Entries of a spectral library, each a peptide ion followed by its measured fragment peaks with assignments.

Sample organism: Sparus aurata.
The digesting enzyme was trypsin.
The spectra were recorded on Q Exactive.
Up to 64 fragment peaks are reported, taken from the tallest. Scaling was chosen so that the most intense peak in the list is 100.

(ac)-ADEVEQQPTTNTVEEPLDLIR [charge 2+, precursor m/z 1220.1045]
{229.082, 15%} (b2)
{229.092, 9%}
{229.118, 11%} (int. EV)
{240.098, 9%}
{244.059, 7%}
{245.077, 27%} (int. DE)
{282.759, 8%}
{282.866, 8%}
{344.144, 10%} (int. DEV)
{358.124, 61%} (b3)
{368.155, 7%}
{401.287, 14%} (y3)
{457.193, 53%} (b4)
{467.823, 8%}
{476.505, 7%}
{516.317, 9%} (y4)
{675.273, 8%}
{726.449, 58%} (y6)
{762.851, 8%}
{842.354, 12%} (b7)
{855.490, 16%} (y7)
{864.543, 7%}
{876.330, 8%}
{984.534, 12%} (y8)
{1083.594, 12%} (y9)
{1298.696, 18%} (y11)
{1399.737, 12%} (y12)
{1579.830, 11%} (y14-H2O)
{1597.839, 100%} (y14)
{1725.906, 11%} (y15)
{2329.198, 11%}
Posterior probability: 90%